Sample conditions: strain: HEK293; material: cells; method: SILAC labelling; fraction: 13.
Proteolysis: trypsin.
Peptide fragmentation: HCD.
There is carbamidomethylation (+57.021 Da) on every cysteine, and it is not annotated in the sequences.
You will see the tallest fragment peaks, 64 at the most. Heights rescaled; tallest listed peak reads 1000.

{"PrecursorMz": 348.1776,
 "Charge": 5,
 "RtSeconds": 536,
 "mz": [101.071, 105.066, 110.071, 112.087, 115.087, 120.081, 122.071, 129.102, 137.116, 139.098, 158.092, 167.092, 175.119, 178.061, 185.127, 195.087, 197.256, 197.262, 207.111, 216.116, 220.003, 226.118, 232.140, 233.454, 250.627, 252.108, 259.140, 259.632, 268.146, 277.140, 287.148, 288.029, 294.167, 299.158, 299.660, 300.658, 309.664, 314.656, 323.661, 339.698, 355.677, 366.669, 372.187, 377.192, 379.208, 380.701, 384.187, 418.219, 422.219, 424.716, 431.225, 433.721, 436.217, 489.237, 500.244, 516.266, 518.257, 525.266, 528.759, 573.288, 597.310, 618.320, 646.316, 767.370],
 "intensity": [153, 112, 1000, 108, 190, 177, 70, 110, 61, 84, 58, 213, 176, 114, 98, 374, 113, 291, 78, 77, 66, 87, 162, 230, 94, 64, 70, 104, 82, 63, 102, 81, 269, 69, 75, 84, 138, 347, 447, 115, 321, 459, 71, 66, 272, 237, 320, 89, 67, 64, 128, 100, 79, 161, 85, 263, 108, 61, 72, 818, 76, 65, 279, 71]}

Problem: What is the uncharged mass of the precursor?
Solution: Neutral mass = 5 × (m/z − 1.00728) = 1735.852 Da.

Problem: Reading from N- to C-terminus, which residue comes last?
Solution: Arginine [R].

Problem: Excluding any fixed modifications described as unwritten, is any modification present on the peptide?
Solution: No modifications to list.

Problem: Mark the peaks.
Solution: [(175.119, "y1"), (232.140, "y2"), (379.208, "y3"), (516.266, "y4"), (573.288, "y5"), (287.148, "y5^2"), (355.677, "y6^2"), (767.370, "y7"), (384.187, "y7^2"), (433.721, "y8^2"), (294.167, "b2"), (431.225, "b3"), (216.116, "b3^2"), (518.257, "b4"), (259.632, "b4^2"), (646.316, "b5"), (323.661, "b5^2"), (372.187, "b6^2"), (436.217, "b7^2"), (158.092, "y1-17"), (489.237, "y9-17^2"), (277.140, "b2-17"), (207.111, "b3-18^2"), (500.244, "b4-18"), (250.627, "b4-18^2"), (314.656, "b5-18^2"), (618.320, "a5"), (167.092, "internal-GH-28"), (195.087, "internal-GH"), (226.118, "internal-QP"), (252.108, "internal-GHG"), (101.071, "Q immonium"), (110.071, "H immonium"), (112.087, "R-17 immonium"), (120.081, "F immonium")]

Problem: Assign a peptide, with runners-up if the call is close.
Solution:
* RHHSQPQVGHGHFGR - 0.99

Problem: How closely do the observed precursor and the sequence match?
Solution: 0.0 ppm, based on a calculated m/z of 348.1776.

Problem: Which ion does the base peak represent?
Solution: The peak at m/z 110.071 is H immonium: the immonium ion of histidine.